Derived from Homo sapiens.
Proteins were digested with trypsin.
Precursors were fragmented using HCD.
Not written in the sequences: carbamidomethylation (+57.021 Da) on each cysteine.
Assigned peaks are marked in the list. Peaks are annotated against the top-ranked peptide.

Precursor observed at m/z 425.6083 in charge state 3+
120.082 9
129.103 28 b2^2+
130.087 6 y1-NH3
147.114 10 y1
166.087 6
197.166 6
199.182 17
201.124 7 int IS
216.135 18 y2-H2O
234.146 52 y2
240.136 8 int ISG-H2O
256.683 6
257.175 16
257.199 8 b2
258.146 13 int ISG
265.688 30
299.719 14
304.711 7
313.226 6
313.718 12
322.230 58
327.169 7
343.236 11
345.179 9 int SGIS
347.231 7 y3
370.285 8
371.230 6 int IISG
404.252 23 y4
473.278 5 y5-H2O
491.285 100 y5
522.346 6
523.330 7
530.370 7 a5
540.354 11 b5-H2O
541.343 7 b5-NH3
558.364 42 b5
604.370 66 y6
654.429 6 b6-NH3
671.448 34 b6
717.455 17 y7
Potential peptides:
1. KKSTIIISGISK [99%]
PTMs: none | Molecular formula: C57H107N15O17 | Calculated monoisotopic mass: 1273.7969 Da | Error: +4.8 ppm | Explained intensity: 69% | From protein: C2 domain-containing protein 2 (C2CD2, Q9Y426) | Protein's organism: Homo sapiens | Measured neutral mass: 1273.803 Da | Residues the ladder does not order: S3-I5